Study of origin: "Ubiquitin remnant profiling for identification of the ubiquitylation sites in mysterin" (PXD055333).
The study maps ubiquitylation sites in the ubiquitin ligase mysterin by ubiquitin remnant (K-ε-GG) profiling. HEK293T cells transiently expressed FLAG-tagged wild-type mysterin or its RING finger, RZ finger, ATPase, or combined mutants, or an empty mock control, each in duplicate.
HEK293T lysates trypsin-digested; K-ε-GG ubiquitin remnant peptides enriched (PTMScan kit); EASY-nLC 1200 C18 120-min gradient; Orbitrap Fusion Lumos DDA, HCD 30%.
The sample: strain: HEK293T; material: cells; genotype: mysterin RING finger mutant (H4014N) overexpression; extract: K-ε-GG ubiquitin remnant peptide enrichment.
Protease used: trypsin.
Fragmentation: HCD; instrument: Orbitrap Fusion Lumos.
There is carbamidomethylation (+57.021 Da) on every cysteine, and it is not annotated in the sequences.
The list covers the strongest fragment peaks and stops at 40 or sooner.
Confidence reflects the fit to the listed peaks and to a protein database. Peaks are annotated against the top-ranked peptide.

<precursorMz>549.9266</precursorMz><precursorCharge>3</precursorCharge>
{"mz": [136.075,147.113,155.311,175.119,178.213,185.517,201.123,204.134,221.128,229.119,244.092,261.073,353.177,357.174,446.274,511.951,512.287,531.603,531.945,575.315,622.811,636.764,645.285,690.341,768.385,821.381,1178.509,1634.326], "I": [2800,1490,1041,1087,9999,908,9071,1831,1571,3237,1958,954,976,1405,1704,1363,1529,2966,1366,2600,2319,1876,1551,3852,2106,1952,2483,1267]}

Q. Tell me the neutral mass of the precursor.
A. 1646.758 Da, i.e. (m/z − 1.00728) × 3.

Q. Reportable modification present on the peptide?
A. Yes, the peptide bears a diglycine remnant of ubiquitin on K11.

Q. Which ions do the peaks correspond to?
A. y1 (147.113); y2 (204.134); y3 (446.274); y4 (575.315); y5 (690.341); y6 (821.381); y9 (1178.509); b2 (229.119); a2 (201.123); internal QD (244.092); internal IQD (357.174)

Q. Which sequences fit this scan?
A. DLIQDQNMDEK(gg)GK, very strong, 99%

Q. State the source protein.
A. Pinin (PNN, Q9H307), residues 127 to 139.

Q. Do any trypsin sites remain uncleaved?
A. Count: 0.